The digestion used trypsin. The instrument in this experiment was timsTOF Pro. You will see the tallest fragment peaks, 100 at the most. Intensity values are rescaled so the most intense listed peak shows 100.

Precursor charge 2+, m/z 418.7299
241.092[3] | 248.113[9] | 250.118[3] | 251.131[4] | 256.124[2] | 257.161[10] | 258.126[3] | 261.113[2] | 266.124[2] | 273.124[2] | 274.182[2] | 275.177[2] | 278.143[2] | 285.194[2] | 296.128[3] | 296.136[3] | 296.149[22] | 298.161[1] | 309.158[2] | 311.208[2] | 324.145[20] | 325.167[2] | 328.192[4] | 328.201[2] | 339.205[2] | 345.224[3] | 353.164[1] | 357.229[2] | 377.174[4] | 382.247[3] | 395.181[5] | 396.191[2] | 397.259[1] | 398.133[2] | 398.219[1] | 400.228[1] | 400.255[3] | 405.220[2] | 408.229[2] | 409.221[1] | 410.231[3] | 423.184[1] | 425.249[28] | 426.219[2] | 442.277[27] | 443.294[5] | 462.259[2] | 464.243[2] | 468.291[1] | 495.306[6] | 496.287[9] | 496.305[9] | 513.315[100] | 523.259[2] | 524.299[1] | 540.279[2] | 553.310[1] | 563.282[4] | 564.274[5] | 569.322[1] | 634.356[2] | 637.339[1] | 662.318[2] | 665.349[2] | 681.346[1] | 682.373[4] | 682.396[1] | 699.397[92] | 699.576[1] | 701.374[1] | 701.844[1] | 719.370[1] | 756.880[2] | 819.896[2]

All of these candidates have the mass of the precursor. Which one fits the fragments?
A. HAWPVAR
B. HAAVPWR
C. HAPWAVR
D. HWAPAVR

Choice D (HWAPAVR). Looking at matched b and y ions, we get 4 for A, 1 for B, 4 for C and 9 for D.

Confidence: 99%
Labelled peaks: 257.161 -> y5++, 258.126 -> int(WA), 274.182 -> y2+, 296.149 -> a2+, 324.145 -> b2+, 328.201 -> y3-NH3+, 339.205 -> int(APAV), 345.224 -> y3+, 377.174 -> b3-H2O+, 395.181 -> b3+, 425.249 -> y4-NH3+, 442.277 -> y4+, 496.287 -> y5-NH3+, 513.315 -> y5+, 563.282 -> b5+, 682.373 -> y6-NH3+, 699.397 -> y6+